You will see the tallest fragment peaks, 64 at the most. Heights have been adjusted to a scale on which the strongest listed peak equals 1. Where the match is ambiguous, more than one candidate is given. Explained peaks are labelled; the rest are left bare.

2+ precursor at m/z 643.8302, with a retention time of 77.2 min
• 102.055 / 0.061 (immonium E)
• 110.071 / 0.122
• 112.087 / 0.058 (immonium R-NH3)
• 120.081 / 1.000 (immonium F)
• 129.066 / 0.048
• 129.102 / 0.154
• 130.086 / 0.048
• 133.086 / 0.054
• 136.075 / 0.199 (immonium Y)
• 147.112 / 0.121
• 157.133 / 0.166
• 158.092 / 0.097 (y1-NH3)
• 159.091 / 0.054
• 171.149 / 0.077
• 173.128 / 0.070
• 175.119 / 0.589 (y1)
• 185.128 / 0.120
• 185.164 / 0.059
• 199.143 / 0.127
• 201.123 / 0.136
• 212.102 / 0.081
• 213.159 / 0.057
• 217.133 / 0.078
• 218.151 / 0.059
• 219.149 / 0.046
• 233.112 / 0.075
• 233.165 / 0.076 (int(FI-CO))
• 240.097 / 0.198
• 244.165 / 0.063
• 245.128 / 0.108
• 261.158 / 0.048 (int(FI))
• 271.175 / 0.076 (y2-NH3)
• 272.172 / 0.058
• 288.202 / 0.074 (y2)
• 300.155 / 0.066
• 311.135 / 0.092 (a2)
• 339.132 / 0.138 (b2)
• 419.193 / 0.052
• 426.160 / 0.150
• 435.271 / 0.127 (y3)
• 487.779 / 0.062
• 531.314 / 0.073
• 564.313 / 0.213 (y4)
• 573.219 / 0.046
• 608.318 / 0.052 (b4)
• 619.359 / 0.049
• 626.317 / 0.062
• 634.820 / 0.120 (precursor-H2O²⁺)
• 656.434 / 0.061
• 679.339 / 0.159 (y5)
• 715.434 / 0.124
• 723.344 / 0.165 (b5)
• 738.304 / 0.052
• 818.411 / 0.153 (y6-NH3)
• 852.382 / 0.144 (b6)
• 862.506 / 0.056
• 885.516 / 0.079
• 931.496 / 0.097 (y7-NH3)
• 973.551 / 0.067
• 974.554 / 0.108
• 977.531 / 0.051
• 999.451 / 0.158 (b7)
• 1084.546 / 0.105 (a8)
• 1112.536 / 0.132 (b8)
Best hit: (+27.99)-YFIRDEFLR
Confidence: medium, 80%

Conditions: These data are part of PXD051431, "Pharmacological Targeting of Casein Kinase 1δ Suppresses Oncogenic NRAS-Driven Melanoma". Derived from Homo sapiens. The study asks how oncogenic NRAS Q61 mutants are stabilised in melanoma and identifies CK1δ and the deubiquitinase USP46 as regulators. Tandem affinity purification coupled to mass spectrometry was used to find interactors of FLAG-S-tagged NRAS Q61R and USP46, compared with an empty vector control, in melanoma cells. Conditions of this sample: material: cells; treatment: bait: FLAG-S-USP46; extract: tandem affinity purification (anti-FLAG then S-protein). enzyme=trypsin. The measurements used Q Exactive as the mass spectrometer and HCD for fragmentation.